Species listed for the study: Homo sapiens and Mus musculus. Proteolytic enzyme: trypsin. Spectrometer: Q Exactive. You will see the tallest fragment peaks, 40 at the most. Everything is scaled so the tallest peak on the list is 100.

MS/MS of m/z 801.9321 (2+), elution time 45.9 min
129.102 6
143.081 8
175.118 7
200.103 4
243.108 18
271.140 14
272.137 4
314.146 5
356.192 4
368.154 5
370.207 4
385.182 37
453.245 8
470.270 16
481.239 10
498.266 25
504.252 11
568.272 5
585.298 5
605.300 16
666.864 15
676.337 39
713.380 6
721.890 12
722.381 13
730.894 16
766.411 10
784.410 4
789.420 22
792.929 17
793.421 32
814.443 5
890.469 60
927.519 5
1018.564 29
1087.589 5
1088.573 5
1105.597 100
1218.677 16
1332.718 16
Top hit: AAQNISKTIATSQNR
Certainty: very strong, 99%
Lower-ranked matches: none found
Molecular formula: C65H115N23O24; Monoisotopic mass: 1601.8485 Da; Intensity explained: 96%; Bond coverage: 12 of 14; Protein match: Prohibitin-2 (PHB2, Q99623); Position in protein: 256-270; Taxon: Homo sapiens; Measured neutral mass: 1601.850 Da; Order taken from the database: S12-N14
Peak identities:
175.118: y1
504.252: y4
605.300: y5
676.337: y6
789.420: y7
890.469: y8
1018.564: y9
1105.597: y10
1218.677: y11
1332.718: y12
666.864: y12 2+
730.894: y13 2+
766.411: y14 2+
143.081: b2
271.140: b3
385.182: b4
498.266: b5
585.298: b6
814.443: b8
927.519: b9
272.137: y2-NH3
1087.589: y10-H2O
1088.573: y10-NH3
721.890: y13-H2O 2+
722.381: y13-NH3 2+
368.154: b4-NH3
481.239: b5-NH3
568.272: b6-NH3
470.270: a5
792.929: parent-H2O 2+
793.421: parent-NH3 2+
200.103: int(AQ)
243.108: int(QN)
314.146: int(AQN)
356.192: int(QNI)